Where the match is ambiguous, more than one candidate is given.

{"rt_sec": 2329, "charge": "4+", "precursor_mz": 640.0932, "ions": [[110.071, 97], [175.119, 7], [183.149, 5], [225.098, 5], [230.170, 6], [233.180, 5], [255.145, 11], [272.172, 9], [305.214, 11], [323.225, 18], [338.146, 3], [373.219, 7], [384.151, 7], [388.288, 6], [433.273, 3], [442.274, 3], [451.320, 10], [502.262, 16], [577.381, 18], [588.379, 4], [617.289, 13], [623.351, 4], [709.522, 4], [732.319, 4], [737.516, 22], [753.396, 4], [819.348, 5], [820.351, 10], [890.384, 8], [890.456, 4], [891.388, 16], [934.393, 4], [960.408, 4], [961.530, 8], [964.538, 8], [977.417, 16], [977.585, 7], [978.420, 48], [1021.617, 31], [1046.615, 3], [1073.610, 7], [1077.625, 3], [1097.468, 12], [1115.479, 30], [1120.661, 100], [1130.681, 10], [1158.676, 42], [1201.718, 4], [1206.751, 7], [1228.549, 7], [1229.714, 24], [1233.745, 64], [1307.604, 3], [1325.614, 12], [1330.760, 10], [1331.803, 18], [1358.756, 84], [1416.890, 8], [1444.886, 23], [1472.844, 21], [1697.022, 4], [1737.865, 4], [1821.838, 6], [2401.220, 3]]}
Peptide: [TMTpro]-K[TMTpro]PGGGDLPLHSASDDETPR
Est. probability: 99%
Backbone bonds with an ion: 12 of 18
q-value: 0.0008
Order not fixed by the main ion series: P2-D6, P8-H10
Fragment matches: imm(H) at 110.071, y1+ at 175.119, internal HS at 225.098, y2-NH3+ at 255.145, y2+ at 272.172, cleaved tag at 305.214, y3+ at 373.219, internal PGGGD at 384.151, y4+ at 502.262, y5+ at 617.289, a1+ at 709.522, y6+ at 732.319, b1+ at 737.516, y7+ at 819.348, y8+ at 890.384, y9+ at 977.417, b6+ at 1120.661, b7+ at 1233.745

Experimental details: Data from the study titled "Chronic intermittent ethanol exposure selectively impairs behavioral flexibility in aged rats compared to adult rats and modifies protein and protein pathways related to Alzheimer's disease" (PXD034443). Organism: Rattus norvegicus. Experimental condition: material: hippocampus; time: aged (70 weeks old at start); tmt mix: ethanol gavage and water gavage rats; fraction: 23. Peptides were produced with trypsin as the protease. Data were collected on Q Exactive HF.